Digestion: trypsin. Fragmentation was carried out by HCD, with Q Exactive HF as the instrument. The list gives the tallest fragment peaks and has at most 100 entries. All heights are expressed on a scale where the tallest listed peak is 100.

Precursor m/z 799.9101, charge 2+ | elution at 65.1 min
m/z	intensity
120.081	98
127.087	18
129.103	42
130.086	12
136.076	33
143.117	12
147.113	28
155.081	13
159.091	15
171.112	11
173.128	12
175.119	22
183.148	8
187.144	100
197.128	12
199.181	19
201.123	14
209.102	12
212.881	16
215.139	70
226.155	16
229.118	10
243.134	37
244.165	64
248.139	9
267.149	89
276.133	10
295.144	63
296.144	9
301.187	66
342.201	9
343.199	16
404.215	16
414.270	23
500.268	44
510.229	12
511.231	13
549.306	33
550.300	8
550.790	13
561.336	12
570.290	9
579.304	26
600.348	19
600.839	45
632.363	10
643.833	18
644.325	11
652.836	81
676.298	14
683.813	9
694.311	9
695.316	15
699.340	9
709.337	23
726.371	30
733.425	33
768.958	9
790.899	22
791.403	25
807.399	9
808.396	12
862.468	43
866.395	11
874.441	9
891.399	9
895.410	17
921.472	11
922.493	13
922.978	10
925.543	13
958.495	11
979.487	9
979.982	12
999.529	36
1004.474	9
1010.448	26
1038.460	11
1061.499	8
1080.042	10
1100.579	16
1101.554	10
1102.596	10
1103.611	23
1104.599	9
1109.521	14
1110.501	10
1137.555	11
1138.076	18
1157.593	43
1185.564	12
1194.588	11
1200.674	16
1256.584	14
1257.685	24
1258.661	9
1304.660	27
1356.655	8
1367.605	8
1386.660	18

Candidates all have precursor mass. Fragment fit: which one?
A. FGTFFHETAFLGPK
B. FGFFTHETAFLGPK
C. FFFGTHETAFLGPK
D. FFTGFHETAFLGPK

C fits best.

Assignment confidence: confident, 99%
Fragment annotation: 120.081 Imm-F; 127.087 int(GP-CO); 129.103 y1-H2O; 130.086 y1-NH3; 143.117 int(LG-CO); 147.113 y1; 155.081 int(GP); 171.112 int(LG); 226.155 y2-H2O; 244.165 y2; 267.149 a2; 295.144 b2; 301.187 y3; 414.270 y4; 500.268 y9++; 550.790 y10++; 561.336 y5; 570.290 y11-H2O++; 579.304 y11++; 643.833 y12-H2O++; 644.325 y12-NH3++; 652.836 y12++; 726.371 y13++; 733.425 y7; 790.899 precursor-H2O++; 791.403 precursor-H2O++ M+1; 862.468 y8; 866.395 b7; 999.529 y9; 1038.460 b9; 1100.579 y10; 1157.593 y11; 1304.660 y12